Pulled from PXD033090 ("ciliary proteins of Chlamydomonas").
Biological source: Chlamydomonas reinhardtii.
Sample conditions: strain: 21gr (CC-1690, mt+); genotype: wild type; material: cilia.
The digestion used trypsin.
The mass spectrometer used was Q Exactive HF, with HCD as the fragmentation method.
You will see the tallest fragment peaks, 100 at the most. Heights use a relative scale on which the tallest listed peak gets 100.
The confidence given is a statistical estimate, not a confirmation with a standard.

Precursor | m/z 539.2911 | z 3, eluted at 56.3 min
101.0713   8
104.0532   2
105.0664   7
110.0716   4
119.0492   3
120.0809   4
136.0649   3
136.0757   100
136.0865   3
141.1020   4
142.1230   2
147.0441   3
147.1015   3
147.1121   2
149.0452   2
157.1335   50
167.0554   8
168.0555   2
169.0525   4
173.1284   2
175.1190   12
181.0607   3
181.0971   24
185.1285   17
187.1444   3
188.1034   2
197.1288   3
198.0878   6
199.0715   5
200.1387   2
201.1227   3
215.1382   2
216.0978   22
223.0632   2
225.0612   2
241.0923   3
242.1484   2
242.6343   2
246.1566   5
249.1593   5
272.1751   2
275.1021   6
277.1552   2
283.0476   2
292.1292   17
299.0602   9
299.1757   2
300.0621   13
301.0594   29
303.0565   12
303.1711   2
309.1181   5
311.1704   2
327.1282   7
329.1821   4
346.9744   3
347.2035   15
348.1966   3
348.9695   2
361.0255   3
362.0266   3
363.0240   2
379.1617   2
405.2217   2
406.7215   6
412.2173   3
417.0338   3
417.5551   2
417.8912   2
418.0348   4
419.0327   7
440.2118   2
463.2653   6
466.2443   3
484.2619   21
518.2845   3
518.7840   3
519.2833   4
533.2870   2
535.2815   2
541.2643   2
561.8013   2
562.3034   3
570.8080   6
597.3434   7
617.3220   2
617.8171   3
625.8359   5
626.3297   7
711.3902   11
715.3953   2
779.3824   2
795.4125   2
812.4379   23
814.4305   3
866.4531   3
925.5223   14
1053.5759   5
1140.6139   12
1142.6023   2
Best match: ALYQSQLTNIHTAR
Confidence: 0.99
Not ruled out: n/a
Formula: C70H114N22O22; Calculated monoisotopic mass: 1614.8478 Da; Error: +2.3 ppm; Backbone bonds with an ion: 12 of 13; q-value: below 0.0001
Peak assignments: 136.08 [Y immonium]; 157.13 [a2]; 812.44 [y7]; 216.10 [QS internal]; 484.26 [y4]; 185.13 [b2]; 292.13 [YQ internal]; 347.20 [y3]; 925.52 [y8]; 175.12 [y1]; 1140.61 [y10]; 711.39 [y6]; 101.07 [Q immonium]; 626.33 [b11-H2O++]; 597.34 [y5]; 463.27 [y8++]; 570.81 [y10++]; 406.72 [y7++]; 198.09 [QS-H2O internal]; 625.84 [y11-H2O++]; 1053.58 [y9]; 246.16 [y2]; 249.16 [LY-CO internal]; 110.07 [H immonium]; 329.18 [SQL internal]; 562.30 [y10-NH3++]; 348.20 [b3]; 466.24 [TNIH internal]; 187.14 [LT-CO internal]; 518.78 [y9-NH3++]; 197.13 [LT-H2O internal]; 518.28 [y9-H2O++]; 215.14 [LT internal]; 795.41 [y7-NH3]; 188.10 [QS-CO internal]; 311.17 [SQL-H2O internal]; 242.63 [y4++]; 533.29 [p-H2O+++]; 561.80 [y10-H2O++]; 242.15 [QL internal]; 277.16 [LY internal]; 299.18 [y5++]; 379.16 [YQS internal]